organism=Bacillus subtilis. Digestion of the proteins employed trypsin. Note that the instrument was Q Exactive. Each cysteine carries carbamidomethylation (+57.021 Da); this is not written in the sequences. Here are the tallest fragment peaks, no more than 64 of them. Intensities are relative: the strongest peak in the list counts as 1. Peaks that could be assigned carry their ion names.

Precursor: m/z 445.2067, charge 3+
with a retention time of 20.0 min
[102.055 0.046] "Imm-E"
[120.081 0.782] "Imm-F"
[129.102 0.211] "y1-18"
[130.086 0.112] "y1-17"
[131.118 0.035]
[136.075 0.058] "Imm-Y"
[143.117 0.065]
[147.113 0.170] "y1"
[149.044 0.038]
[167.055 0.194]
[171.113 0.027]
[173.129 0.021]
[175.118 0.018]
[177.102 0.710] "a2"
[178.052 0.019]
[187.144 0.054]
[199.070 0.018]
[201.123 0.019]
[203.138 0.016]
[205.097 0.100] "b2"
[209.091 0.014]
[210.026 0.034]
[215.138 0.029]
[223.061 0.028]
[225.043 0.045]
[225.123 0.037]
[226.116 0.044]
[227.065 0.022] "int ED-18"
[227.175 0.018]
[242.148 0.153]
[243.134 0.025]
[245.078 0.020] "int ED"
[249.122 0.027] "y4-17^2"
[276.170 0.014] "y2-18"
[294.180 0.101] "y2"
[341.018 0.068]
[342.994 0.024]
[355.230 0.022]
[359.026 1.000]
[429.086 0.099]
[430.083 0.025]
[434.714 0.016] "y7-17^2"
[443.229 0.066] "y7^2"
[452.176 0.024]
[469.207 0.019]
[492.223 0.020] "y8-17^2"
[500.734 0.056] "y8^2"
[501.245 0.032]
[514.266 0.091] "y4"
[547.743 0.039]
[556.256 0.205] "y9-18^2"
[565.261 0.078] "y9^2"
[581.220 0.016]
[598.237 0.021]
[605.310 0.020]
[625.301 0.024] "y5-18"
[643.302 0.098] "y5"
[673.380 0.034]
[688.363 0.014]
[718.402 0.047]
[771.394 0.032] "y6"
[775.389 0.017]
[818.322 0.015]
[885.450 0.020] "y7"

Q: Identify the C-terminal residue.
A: K, that is, lysine.

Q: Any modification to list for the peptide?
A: None.

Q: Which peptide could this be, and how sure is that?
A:
1) GFEDNKEGYFK | 0.99

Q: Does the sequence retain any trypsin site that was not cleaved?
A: Yes; the enzyme missed 1, after K6.

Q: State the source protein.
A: Oligopeptide-binding protein OppA (oppA, P24141), residues 352 to 362.